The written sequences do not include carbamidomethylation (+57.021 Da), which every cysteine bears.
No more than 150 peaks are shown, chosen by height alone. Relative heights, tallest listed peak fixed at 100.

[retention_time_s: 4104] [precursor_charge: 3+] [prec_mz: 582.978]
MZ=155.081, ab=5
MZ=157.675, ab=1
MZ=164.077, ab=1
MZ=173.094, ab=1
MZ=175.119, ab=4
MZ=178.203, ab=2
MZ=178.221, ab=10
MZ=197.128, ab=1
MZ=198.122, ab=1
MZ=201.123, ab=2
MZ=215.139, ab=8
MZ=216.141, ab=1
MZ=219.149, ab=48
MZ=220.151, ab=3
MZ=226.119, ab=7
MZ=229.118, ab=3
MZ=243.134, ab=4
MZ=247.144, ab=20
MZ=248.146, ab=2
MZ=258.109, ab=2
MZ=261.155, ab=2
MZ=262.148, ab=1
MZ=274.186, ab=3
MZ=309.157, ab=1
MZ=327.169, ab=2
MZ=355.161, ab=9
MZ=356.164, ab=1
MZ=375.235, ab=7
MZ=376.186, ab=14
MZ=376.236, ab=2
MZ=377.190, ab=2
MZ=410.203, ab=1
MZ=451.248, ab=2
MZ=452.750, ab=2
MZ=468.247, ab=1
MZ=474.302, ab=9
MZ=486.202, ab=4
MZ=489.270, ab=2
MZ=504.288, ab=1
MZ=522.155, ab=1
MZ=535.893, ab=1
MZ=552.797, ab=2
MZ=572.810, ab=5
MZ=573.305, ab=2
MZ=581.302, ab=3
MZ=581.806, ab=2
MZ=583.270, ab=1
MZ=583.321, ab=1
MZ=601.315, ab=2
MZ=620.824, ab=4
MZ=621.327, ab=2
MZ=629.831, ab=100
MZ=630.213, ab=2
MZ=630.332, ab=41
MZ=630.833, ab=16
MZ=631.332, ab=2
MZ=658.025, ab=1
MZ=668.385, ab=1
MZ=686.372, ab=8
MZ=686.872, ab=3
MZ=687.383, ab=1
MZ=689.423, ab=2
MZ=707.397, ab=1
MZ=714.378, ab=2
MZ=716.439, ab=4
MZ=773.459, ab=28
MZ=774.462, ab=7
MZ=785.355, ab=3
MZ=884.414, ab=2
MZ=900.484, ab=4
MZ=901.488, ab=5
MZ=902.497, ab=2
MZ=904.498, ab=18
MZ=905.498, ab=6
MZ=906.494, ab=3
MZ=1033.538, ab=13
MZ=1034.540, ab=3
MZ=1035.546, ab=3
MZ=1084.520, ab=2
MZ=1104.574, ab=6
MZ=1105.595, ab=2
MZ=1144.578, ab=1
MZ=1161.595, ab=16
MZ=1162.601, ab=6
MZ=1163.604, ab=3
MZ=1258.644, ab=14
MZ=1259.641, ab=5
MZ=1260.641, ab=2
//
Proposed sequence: FVELPGAEMGK[GG]VTVR
ID confidence: 0.99
Calculated mass: 1745.9134 Da
Explained intensity: 87%
Observed mass: 1745.912 Da
Peaks accounted for: 155.08 (int(PG)); 175.12 (y1); 201.12 (int(VT)); 215.14 (int(EL-CO)); 216.14 (int(EL-CO) M+1); 219.15 (a2); 220.15 (a2 M+1); 226.12 (int(PGA)); 229.12 (int(VE)); 243.13 (int(EL)); 247.14 (b2); 248.15 (b2 M+1); 258.11 (int(GAE)); 274.19 (y2); 355.16 (int(PGAE)); 356.16 (int(PGAE) M+1); 375.24 (y3); 376.19 (b3); 376.24 (y3 M+1); 377.19 (b3 M+1); 452.75 (y7^2); 474.30 (y4); 486.20 (int(PGAEM)); 489.27 (b4); 552.80 (y9^2); 581.30 (y10^2); 581.81 (y10^2 M+1); 620.82 (y11-H2O^2); 621.33 (y11-H2O^2 M+1); 629.83 (y11^2); 630.33 (y11^2 M+1); 630.83 (y11^2 M+2); 631.33 (y11^2 M+3); 686.37 (y12^2); 686.87 (y12^2 M+1); 714.38 (b7); 716.44 (y5); 773.46 (y6); 774.46 (y6 M+1); 904.50 (y7); 905.50 (y7 M+1); 906.49 (y7 M+2); 1033.54 (y8); 1034.54 (y8 M+1); 1035.55 (y8 M+2); 1104.57 (y9); 1144.58 (y10-NH3); 1161.60 (y10); 1162.60 (y10 M+1); 1163.60 (y10 M+2); 1258.64 (y11); 1259.64 (y11 M+1); 1260.64 (y11 M+2)

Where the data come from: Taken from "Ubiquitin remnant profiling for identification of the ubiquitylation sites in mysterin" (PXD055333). Derived from Homo sapiens. The sample: strain: HEK293T; material: cells; genotype: mysterin RING finger mutant (H4014N) overexpression; extract: K-ε-GG ubiquitin remnant peptide enrichment. Enzymatic digestion was performed using trypsin. Instrument: Orbitrap Fusion Lumos; fragmentation: HCD.